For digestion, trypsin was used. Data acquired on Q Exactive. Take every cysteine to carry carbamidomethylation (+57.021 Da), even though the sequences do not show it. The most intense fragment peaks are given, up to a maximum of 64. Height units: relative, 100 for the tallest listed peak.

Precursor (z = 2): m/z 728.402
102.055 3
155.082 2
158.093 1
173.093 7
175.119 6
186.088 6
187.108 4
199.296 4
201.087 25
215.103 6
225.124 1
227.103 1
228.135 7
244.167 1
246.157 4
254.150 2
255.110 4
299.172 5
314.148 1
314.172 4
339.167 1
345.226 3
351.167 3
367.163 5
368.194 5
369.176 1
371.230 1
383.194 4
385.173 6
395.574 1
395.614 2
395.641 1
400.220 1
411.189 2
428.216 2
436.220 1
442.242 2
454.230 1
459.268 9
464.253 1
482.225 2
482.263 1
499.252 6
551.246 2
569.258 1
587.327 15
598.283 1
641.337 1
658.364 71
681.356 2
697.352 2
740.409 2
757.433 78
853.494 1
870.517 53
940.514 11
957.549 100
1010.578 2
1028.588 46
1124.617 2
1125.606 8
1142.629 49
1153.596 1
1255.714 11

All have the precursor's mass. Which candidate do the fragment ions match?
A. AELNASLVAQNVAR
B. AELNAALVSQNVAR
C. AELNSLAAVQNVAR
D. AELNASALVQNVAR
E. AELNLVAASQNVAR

A

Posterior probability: 99%
Interpreted peaks: 957.549: y9, 757.433: y7, 658.364: y6, 870.517: y8, 1142.629: y11, 1028.588: y10, 201.087: b2, 587.327: y5, 940.514: y9-NH3, 1255.714: y12, 459.268: y4, 1125.606: y11-NH3, 173.093: a2, 228.135: int LN, 499.252: b5, 186.088: int NA, 175.119: y1, 299.172: int LNA, 314.172: b3, 246.157: y2, 345.226: y3, 102.055: Imm-E, 428.216: b4, 1010.578: y10-H2O, 740.409: y7-NH3, 1124.617: y11-H2O, 482.225: b5-NH3, 411.189: b4-NH3, 442.242: y4-NH3, 681.356: b7-H2O, 641.337: y6-NH3, 314.148: int AQN, 853.494: y8-NH3, 569.258: b6-NH3, 400.220: a4, 371.230: int ASLV, 158.093: y1-NH3